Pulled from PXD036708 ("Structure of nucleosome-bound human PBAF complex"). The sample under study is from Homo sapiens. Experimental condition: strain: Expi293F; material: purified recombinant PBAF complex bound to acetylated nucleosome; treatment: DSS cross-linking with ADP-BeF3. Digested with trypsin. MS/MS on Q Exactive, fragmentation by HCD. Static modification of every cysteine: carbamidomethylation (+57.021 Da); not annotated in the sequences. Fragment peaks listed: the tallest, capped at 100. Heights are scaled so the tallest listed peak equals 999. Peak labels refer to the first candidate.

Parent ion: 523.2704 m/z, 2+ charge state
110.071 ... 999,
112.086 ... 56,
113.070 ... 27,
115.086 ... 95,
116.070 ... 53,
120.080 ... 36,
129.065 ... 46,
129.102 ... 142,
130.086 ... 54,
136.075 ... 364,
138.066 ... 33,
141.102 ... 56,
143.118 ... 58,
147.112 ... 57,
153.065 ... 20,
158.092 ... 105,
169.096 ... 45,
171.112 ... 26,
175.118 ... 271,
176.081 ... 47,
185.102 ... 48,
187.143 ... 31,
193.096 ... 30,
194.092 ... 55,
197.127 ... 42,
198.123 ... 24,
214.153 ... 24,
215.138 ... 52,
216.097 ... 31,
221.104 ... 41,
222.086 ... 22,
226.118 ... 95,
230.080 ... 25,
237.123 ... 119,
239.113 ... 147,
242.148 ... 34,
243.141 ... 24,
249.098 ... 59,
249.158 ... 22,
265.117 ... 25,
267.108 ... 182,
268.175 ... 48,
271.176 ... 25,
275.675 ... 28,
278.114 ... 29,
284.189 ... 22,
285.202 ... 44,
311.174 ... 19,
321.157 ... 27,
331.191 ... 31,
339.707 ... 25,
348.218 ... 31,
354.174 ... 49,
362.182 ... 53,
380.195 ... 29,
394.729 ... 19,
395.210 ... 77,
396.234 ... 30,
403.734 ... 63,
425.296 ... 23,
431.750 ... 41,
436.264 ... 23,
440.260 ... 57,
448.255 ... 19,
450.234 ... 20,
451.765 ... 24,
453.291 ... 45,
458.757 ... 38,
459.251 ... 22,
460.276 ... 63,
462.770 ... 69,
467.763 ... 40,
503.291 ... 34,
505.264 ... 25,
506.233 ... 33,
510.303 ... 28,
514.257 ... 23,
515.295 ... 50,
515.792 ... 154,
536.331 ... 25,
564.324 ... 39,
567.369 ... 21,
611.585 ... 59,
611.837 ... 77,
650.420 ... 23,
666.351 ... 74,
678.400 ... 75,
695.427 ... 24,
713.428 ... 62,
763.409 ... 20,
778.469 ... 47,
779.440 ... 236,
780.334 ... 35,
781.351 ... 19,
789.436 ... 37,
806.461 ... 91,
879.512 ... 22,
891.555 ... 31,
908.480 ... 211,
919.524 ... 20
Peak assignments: y1+ at 175.118, y4+ at 503.291, y5+ at 666.351, y6+ at 779.440, y7+ at 908.480, b2+ at 267.108, b3+ at 380.195, y1-NH3+ at 158.092, y2-NH3+ at 271.176, y4-H2O++ at 243.141, b2-H2O+ at 249.098, b3-H2O+ at 362.182, a2+ at 239.113, internal TI-CO at 187.143, internal TI-H2O at 197.127, internal TI at 215.138, internal NT at 216.097, internal YN at 278.114, imm H at 110.071, imm R-NH3 at 112.086, imm Y at 136.075
Candidates:
1. HELYNTIR (0.98)
Mods: none
Molecular formula: C46H72N14O14
Theoretical neutral mass: 1044.5352 Da
Precursor mass error: -8.6 ppm
Matched intensity: 47%
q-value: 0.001
Protein match: Protein polybromo-1 (PBRM1, Q86U86)
Protein's organism: Homo sapiens
Neutral mass: 1044.526 Da
Order not fixed by the main ion series: N5-I7